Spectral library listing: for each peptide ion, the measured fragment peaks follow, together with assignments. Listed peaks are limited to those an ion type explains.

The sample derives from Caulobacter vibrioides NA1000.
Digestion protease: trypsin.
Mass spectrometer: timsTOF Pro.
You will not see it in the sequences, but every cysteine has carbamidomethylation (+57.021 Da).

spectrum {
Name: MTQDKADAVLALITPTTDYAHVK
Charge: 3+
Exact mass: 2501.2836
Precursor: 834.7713
peak_mz	height	Annotation
298.213	2	internal LAL
328.224	2	internal LIT
383.237	4	y3
454.276	3	y4
458.729	3	y8-H2O++
480.726	8	b9++
507.266	4	y9-H2O++
566.788	7	y10++
567.288	7	y10++ 13C
604.270	2	b5
617.344	7	y5
623.332	3	y11++
629.327	14	b12++
732.364	5	y6
736.393	12	b14++
790.337	5	b7
861.379	12	b8
934.454	7	y8
960.444	15	b9
1031.516	97	y9
1073.529	40	b10
1114.545	8	y10-H2O
1116.575	7	a11
1126.554	7	b11-H2O
1132.566	39	y10
1144.566	100	b11
1245.654	9	y11
1257.645	9	b12
1370.731	2	b13
}
Certainty: confident

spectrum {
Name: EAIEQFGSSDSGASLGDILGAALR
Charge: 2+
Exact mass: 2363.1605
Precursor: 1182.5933
peak_mz	height	Annotation
288.202	2	y2
359.240	4	y3
430.276	2	y4
443.215	1	b4
487.299	9	y5
553.263	1	b5-H2O
571.273	3	b5
600.383	4	y6
713.468	2	y7
718.341	4	b6
775.364	2	b7
828.496	1	y8
862.396	2	b8
885.516	7	y9
998.601	2	y10
1064.458	2	b10
1085.631	4	y11
1151.487	1	b11
1156.667	1	y12
1213.693	1	y13
1279.547	1	b13
1300.723	1	y14
1793.904	1	y19
1921.964	4	y20
2051.008	5	y21
2164.091	2	y22
2364.174	100	p
}
Certainty: confident

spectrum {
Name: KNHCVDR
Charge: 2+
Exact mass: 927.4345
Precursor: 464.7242
peak_mz	height	Annotation
225.134	7	b2-H2O
226.117	7	b2-NH3
243.142	7	b2
343.652	3	y5++
380.207	12	b3
400.673	19	y6++
456.212	25	p-NH3++
511.205	6	internal NHCV
512.193	8	internal HCVD
532.227	10	y4-NH3
549.245	94	y4
686.303	100	y5
783.317	6	y6-NH3
800.347	32	y6
928.438	78	p
}
Certainty: probable

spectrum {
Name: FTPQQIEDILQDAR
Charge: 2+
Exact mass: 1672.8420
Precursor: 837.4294
peak_mz	height	Annotation
221.125	5	a2
354.177	15	internal PQQ
361.180	12	y3
474.228	7	b4
489.242	6	y4
602.283	9	b5
602.316	23	y5
704.363	5	y12-H2O++
713.370	100	y12++
715.379	10	b6
715.409	5	y6
959.473	25	y8
1072.555	7	y9
1200.630	26	y10
}
Certainty: confident